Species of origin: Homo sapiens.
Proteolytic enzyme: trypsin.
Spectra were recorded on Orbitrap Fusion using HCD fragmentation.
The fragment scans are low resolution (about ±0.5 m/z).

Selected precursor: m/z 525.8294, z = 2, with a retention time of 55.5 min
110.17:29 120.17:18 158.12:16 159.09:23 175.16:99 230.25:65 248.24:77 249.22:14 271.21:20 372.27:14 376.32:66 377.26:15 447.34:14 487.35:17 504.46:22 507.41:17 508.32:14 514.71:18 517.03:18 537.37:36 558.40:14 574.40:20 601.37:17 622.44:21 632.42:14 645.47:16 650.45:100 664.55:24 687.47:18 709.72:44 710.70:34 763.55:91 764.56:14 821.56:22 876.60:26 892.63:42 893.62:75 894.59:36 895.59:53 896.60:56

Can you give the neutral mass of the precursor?
A neutral mass of 1049.644 Da follows from (m/z − 1.00728) × 2.

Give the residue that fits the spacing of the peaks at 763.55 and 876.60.
Here the gap is 113.05, a match for leucine or isoleucine (L/I) with its residue mass of 113.08.

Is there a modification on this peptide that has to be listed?
Yes, a TMT 6/10/11-plex tag on the N-terminus.

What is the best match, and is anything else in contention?
[TMT6plex]-GYSLLIR
Estimated probability: 0.99

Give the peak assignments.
[(175.16, "y1"), (601.37, "y5"), (764.56, "y6"), (537.37, "b3"), (650.45, "b4"), (763.55, "b5"), (876.60, "b6"), (158.12, "y1-NH3"), (271.21, "y2-NH3"), (632.42, "b4-H2O"), (622.44, "a4"), (517.03, "prec-H2O++")]

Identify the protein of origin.
Mitochondrial ribonuclease P catalytic subunit (PRORP, O15091), residues 212 to 218.